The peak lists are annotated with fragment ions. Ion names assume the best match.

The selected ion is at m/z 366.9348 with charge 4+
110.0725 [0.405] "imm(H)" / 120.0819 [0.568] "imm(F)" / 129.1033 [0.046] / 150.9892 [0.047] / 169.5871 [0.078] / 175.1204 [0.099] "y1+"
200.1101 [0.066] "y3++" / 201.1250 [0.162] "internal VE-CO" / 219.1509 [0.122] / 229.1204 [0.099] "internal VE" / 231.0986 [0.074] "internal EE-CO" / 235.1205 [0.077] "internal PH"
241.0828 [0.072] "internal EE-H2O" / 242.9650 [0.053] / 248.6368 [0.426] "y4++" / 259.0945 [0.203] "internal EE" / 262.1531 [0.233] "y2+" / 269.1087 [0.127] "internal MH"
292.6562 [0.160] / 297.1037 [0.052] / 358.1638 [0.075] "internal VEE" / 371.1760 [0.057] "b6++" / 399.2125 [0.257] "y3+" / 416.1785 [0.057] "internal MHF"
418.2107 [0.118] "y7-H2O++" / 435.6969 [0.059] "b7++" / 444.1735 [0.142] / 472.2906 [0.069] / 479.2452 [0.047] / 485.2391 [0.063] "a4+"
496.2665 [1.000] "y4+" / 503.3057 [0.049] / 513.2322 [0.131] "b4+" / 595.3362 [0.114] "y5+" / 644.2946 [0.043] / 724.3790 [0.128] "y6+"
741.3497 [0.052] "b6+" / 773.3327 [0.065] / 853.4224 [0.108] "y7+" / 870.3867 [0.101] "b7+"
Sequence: PMHFVEEVPHSR (confident, 99%)
Modifications: none
Formula: C65H97N19O18S
Theoretical neutral mass: 1463.6980 Da
Error: +8.3 ppm
Intensity explained: 84%
Bonds covered: 8 of 11
From protein: Ribitol-5-phosphate transferase FKTN (FKTN, O75072)
Taxon: Homo sapiens
Measured neutral mass: 1463.710 Da
Order taken from the database: P1-F4

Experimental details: This one is from Homo sapiens. The fragments were produced by HCD.